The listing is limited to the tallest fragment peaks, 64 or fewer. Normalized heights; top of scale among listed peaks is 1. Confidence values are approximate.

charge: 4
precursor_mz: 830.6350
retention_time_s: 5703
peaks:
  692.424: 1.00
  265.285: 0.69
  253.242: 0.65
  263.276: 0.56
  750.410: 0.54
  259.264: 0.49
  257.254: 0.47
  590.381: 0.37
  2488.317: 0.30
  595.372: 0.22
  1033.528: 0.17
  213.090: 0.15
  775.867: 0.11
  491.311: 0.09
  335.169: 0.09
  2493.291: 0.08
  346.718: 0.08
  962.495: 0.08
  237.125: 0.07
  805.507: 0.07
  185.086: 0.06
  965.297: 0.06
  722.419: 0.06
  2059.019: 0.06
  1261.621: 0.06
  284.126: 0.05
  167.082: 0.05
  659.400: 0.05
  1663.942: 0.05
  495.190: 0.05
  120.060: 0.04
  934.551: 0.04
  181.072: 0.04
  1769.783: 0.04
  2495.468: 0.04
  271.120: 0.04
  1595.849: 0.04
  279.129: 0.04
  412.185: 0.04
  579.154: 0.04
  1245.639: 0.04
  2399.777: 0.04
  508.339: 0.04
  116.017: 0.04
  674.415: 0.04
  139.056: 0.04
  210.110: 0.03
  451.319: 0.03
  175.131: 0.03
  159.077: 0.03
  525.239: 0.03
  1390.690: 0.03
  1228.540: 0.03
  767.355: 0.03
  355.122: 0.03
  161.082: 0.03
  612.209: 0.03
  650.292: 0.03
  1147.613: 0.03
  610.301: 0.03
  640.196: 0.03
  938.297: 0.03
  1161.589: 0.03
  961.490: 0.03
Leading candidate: (tmtpro)-SVVC(cam)PDAQTQC(cam)PDDSTC(cam)C(cam)ELPSGK(tmtpro), probability 99%
Modified residues: a TMTpro tag on the N-terminus, carbamidomethylation on C4, carbamidomethylation on C11, carbamidomethylation on C17, carbamidomethylation on C18 and a TMTpro tag on K24
Molecular formula: C122[13C]14H221N33[15N]4O50S4
Calculated mass: 3318.5122 Da
Precursor error: -0.4 ppm
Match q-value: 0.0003
Source protein: Progranulin (Grn, A0A8C2QF35)
Protein positions: 217-240
Neutral mass: 3318.511 Da
Fragment ions: 451.319: y1; 508.339: y2; 595.372: y3; 692.424: y4; 346.718: y4(2+); 805.507: y5; 934.551: y6; 1769.783: y13; 491.311: b2; 590.381: b3; 750.410: b4; 962.495: b6; 1033.528: b7; 1161.589: b8; 1390.690: b10; 674.415: y4-H2O; 722.419: a4

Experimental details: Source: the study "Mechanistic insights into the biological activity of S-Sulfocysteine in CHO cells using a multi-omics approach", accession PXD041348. The sample under study is from Cricetulus griseus. Sample details: run type: fraction series; strain: CHO-K1 GS; material: cells; extract: tryptic peptides, high pH reversed-phase fraction; fraction: fraction 2. The digest was prepared with trypsin. For these measurements the instrument was timsTOF Pro.